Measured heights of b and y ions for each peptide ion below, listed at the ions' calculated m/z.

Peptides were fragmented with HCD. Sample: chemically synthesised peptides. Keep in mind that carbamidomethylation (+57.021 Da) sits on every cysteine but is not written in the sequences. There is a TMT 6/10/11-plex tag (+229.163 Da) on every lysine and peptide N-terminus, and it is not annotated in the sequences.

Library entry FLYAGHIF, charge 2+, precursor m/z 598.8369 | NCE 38
166.086,1 = y1
279.170,5 = y2
377.239,11 = b1
416.229,2 = y3
459.755,15 = b6²⁺
473.251,1 = y4
490.323,15 = b2
653.386,19 = b3
724.423,23 = b4
781.445,100 = b5
918.503,5 = b6

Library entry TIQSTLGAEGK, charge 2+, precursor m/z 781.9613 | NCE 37
331.218,100 = b1
376.276,25 = y1
433.297,85 = y2
444.302,63 = b2
562.340,37 = y3
572.361,62 = b3
633.377,28 = y4
659.393,40 = b4
690.398,90 = y5
760.440,53 = b5
803.482,43 = y6
873.524,28 = b6
904.530,32 = y7
930.546,32 = b7
991.562,50 = y8
1001.583,24 = b8
1119.621,31 = y9
1130.625,25 = b9
1187.647,6 = b10
1232.705,22 = y10

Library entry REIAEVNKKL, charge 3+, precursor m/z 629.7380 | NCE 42
132.102,3 = y1
386.271,23 = b1
414.742,6 = b5²⁺
423.812,4 = y3²⁺
480.834,5 = y4²⁺
489.360,12 = y2
515.314,9 = b2
530.368,10 = y5²⁺
630.408,100 = y7²⁺
686.950,7 = y8²⁺
699.435,4 = b4
699.927,8 = b8²⁺
751.471,7 = y9²⁺
828.478,15 = b5
960.661,4 = y4
1041.589,4 = b7
1501.935,3 = y9

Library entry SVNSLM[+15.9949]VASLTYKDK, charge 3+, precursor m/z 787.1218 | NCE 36
317.202,23 = b1
376.276,100 = y1
416.271,23 = b2
424.784,7 = y3²⁺
491.303,20 = y2
506.316,17 = y4²⁺
530.314,20 = b3
556.839,20 = y5²⁺
613.381,17 = y6²⁺
617.346,40 = b4
656.897,13 = y7²⁺
692.416,20 = y8²⁺
730.430,47 = b5
741.950,13 = y9²⁺
815.468,7 = y10²⁺
848.561,17 = y3
877.465,20 = b6
972.547,3 = y13²⁺
976.534,7 = b7
992.545,17 = b14²⁺
1011.624,23 = y4
1112.672,37 = y5
1225.756,10 = y6
1312.788,23 = y7
1383.825,17 = y8
1482.893,7 = y9

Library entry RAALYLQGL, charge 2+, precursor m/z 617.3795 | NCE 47
132.102,57 = y1
189.123,32 = y2
317.182,2 = y3
321.218,63 = b4²⁺
386.271,37 = b1
402.750,82 = b5²⁺
457.308,14 = b2
459.292,12 = b6²⁺
523.321,5 = b7²⁺
528.346,47 = b3
641.430,100 = b4
804.493,70 = b5
917.577,9 = b6

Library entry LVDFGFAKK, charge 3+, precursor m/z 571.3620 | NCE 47
343.254,100 = b1
367.270,2 = y2²⁺
376.276,59 = y1
402.789,5 = y3²⁺
442.323,28 = b2
476.323,3 = y4²⁺
504.834,7 = y5²⁺
557.350,76 = b3
578.368,11 = y6²⁺
635.882,5 = y7²⁺
685.416,2 = y8²⁺
704.418,8 = b4
733.534,5 = y2
761.440,17 = b5
804.571,5 = y3
908.508,10 = b6
979.545,6 = b7
1008.661,5 = y5
1155.729,3 = y6
1270.756,2 = y7

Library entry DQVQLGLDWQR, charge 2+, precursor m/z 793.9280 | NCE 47
175.119,75 = y1
303.178,12 = y2
345.197,100 = b1
359.188,1 = y5²⁺
473.256,75 = b2
489.257,50 = y3
572.324,27 = b3
604.284,2 = y4
700.383,26 = b4
774.389,2 = y6
813.467,4 = b5
870.488,5 = b6
887.473,1 = y7
1098.599,1 = b8
1242.659,1 = y10